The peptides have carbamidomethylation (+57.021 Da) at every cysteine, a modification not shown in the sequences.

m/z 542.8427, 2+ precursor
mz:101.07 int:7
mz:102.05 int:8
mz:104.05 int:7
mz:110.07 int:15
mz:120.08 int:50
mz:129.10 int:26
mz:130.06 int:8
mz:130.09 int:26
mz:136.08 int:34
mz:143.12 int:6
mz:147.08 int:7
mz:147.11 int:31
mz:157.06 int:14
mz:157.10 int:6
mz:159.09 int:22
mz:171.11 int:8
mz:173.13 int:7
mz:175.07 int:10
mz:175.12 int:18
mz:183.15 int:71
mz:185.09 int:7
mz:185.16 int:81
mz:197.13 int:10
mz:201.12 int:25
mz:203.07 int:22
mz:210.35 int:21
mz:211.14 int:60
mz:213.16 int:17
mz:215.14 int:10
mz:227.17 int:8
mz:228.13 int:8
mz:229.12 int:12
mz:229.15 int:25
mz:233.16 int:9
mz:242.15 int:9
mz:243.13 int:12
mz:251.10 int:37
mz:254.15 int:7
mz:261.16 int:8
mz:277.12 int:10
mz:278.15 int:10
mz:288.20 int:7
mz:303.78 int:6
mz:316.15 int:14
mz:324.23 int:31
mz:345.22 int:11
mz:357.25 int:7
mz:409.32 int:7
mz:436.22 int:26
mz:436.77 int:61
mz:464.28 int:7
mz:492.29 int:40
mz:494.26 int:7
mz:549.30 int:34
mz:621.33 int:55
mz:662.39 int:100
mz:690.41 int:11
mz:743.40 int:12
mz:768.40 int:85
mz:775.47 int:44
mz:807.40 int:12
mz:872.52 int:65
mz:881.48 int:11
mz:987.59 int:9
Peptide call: LVPLLISAMK 99%
PTMs: none
Molecular formula: C51H93N11O12S
Error: -1.6 ppm
Matched intensity: 39%
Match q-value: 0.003
Protein: Vinculin (LOC116293823, A0A6P8HPZ5)
Precursor neutral mass: 1083.671 Da
Termini: one end was not made by the enzyme
Residues whose order the peaks leave open: L1-V2, S7-A8
Fragment ions:
m/z 662.39: y6
m/z 185.16: a2
m/z 872.52: y8
m/z 436.77: y8^2
m/z 775.47: y7
m/z 549.30: y5
m/z 147.11: y1
m/z 324.23: internal PLL
m/z 130.09: y1-17
m/z 129.10: y1-18
m/z 436.22: y4
m/z 213.16: b2
m/z 278.15: y2
m/z 104.05: imm(M)

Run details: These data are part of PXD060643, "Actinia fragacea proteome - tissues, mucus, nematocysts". Sampled organism(s): Actinia fragacea. Protease for the digest: trypsin. MS/MS on Q Exactive HF, fragmentation by HCD.